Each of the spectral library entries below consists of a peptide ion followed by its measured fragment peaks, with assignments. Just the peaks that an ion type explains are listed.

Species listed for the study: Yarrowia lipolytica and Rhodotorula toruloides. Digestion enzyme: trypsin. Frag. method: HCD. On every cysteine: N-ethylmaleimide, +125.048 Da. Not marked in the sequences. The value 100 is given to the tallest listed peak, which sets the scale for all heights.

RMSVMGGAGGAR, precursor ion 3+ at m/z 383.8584
pic 719.333 / 40 b7; pic 691.338 / 10 a7; pic 676.321 / 12 y8; pic 662.311 / 10 b6
pic 634.314 / 4 a6; pic 605.290 / 15 b5; pic 577.296 / 16 a5; pic 545.280 / 100 y7
pic 528.254 / 5 y7-NH3; pic 488.258 / 22 y6; pic 474.250 / 100 b4; pic 456.238 / 4 b4-H2O
pic 446.255 / 59 a4; pic 431.236 / 21 y5; pic 414.210 / 2 y5-NH3; pic 375.181 / 23 b3
pic 360.199 / 84 y4; pic 357.171 / 4 b3-H2O; pic 347.185 / 3 a3; pic 343.172 / 9 y4-NH3
pic 331.660 / 5 b6^2; pic 303.178 / 13 y3; pic 288.149 / 4 b2; pic 286.151 / 5 y3-NH3
pic 271.124 / 2 b2-NH3; pic 246.156 / 3 y2; pic 246.089 / 2 int. MGG; pic 229.129 / 5 y2-NH3
pic 216.122 / 6 y5^2; pic 189.069 / 2 int. MG; pic 186.087 / 4 int. GGA; pic 175.119 / 14 y1
pic 158.092 / 7 y1-NH3; pic 157.108 / 3 y1-H2O; pic 129.066 / 5 int. GA; pic 115.050 / 4 int. GG
pic 112.087 / 2 Imm-R-NH3
ID confidence: confident, 99%

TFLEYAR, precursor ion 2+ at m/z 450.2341
pic 798.414 / 8 y6; pic 651.346 / 100 y5; pic 634.319 / 2 y5-NH3; pic 633.335 / 1 y5-H2O
pic 538.262 / 34 y4; pic 520.251 / 2 y4-H2O; pic 409.219 / 16 y3; pic 392.192 / 3 y3-NH3
pic 362.207 / 1 b3; pic 344.196 / 1 b3-H2O; pic 326.175 / 1 y5^2; pic 261.158 / 2 int. FL
pic 249.122 / 22 b2; pic 246.155 / 2 y2; pic 243.133 / 3 int. LE; pic 233.164 / 4 int. FL-CO
pic 229.129 / 2 y2-NH3; pic 221.128 / 88 a2; pic 215.138 / 2 int. LE-CO; pic 175.118 / 6 y1
pic 158.093 / 2 y1-NH3; pic 136.075 / 2 Imm-Y; pic 120.080 / 14 Imm-F
ID confidence: confident, 99%

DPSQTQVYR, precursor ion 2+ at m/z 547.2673
pic 919.410 / 2 b8; pic 881.446 / 83 y7; pic 864.420 / 12 y7-NH3; pic 863.437 / 11 y7-H2O
pic 794.414 / 52 y6; pic 777.387 / 11 y6-NH3; pic 776.404 / 4 y6-H2O; pic 756.350 / 6 b7
pic 666.356 / 100 y5; pic 657.283 / 3 b6; pic 648.348 / 3 y5-H2O; pic 639.271 / 3 b6-H2O
pic 565.308 / 34 y4; pic 538.754 / 13 prec-NH3^2; pic 538.261 / 21 prec-H2O^2; pic 511.217 / 4 b5-H2O
pic 489.753 / 46 y8^2; pic 481.239 / 10 y8-NH3^2; pic 480.748 / 8 y8-H2O^2; pic 441.228 / 5 y7^2
pic 437.250 / 21 y3; pic 432.714 / 6 y7-NH3^2; pic 432.221 / 29 y7-H2O^2; pic 428.177 / 11 b4
pic 410.166 / 12 b4-H2O; pic 388.705 / 4 y6-H2O^2; pic 338.181 / 30 y2; pic 321.155 / 2 y2-NH3
pic 317.144 / 6 int. SQT; pic 313.150 / 3 int. PSQ; pic 300.118 / 18 b3; pic 299.134 / 6 int. SQT-H2O
pic 295.140 / 2 int. PSQ-H2O; pic 282.107 / 14 b3-H2O; pic 230.112 / 3 int. QT; pic 216.097 / 11 int. SQ
pic 213.086 / 27 b2; pic 195.076 / 4 b2-H2O; pic 185.091 / 49 a2; pic 175.118 / 15 y1
ID confidence: confident, 99%